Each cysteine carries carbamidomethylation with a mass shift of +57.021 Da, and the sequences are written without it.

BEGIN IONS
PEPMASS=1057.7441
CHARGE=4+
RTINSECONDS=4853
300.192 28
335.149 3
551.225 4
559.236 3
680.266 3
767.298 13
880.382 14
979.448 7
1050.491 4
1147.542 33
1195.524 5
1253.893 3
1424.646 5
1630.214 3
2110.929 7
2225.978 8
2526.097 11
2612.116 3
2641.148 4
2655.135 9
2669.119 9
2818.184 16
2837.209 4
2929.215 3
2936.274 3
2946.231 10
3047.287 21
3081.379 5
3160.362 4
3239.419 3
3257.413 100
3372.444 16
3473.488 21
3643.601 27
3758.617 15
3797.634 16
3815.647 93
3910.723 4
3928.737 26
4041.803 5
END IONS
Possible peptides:
* SVLIGN[Deamidated]GLTDPLTQYEHYRPMACGEGGYPAVLSESECR | moderate
* SVLIGNGLTDPLTQYEHYRPMACGEGGYPAVLSESECR selected as M+1 | very low
Annotation, taking the likeliest candidate: 300.192 (b3); 335.149 (y2); 551.225 (y4); 680.266 (y5); 767.298 (y6); 880.382 (y7); 979.448 (y8); 1050.491 (y9); 1147.542 (y10); 1424.646 (y13); 2225.978 (y20); 2526.097 (y22); 2655.135 (y23); 2818.184 (y24); 2929.215 (y25-NH3); 2946.231 (y25); 3047.287 (y26); 3081.379 (b28); 3160.362 (y27); 3239.419 (y28-H2O); 3257.413 (y28); 3372.444 (y29); 3473.488 (y30); 3643.601 (y32); 3758.617 (y33); 3797.634 (y34-H2O); 3815.647 (y34); 3910.723 (y35-H2O); 3928.737 (y35); 4041.803 (y36)

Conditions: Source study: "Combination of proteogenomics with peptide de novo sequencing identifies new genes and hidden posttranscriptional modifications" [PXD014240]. Material from Sordaria macrospora was analysed. Conditions of this sample: strain: R19027 (wild type); genotype: wild type; genome: PRJNA391581; material: mycelium; time: 7 days; medium: BMM liquid medium; method: trypsin digestion, pH 8. Cleavage enzyme: trypsin.